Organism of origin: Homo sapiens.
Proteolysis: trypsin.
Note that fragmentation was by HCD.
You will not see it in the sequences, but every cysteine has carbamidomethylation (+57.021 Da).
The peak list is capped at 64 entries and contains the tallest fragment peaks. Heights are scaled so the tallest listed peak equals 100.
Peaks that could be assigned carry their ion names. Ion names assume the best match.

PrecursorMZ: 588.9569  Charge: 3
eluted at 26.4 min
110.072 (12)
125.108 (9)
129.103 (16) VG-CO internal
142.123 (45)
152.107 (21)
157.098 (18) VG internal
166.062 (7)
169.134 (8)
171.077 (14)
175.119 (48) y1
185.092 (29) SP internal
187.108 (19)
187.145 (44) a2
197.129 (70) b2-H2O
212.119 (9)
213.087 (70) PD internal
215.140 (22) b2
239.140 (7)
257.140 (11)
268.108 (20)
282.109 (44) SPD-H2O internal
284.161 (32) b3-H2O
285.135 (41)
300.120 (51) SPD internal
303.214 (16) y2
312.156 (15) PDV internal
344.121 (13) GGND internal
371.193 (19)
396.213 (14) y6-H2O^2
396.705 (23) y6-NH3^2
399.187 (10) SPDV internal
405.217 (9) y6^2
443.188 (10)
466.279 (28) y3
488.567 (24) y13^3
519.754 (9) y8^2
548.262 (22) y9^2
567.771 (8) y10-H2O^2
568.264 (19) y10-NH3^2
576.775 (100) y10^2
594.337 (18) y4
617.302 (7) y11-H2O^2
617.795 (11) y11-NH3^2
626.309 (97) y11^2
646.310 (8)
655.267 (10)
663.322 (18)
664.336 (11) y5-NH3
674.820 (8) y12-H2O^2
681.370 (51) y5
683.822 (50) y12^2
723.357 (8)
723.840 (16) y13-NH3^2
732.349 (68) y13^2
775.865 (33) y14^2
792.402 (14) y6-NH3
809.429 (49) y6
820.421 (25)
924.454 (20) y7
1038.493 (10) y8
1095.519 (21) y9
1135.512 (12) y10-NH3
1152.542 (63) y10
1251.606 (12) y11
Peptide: LTSPDVGGNDQSQYKR
Certainty: very high, 99%
Modified residues: none | Formula: C73H117N23O28 | Precursor error: +2.8 ppm | Backbone bonds with an ion: 14 of 15 | From protein: Vasoactive intestinal polypeptide receptor 2 (VIPR2, P41587) | Position in protein: 310-325 | Organism: Homo sapiens | Stretches of unproven order: L1-T2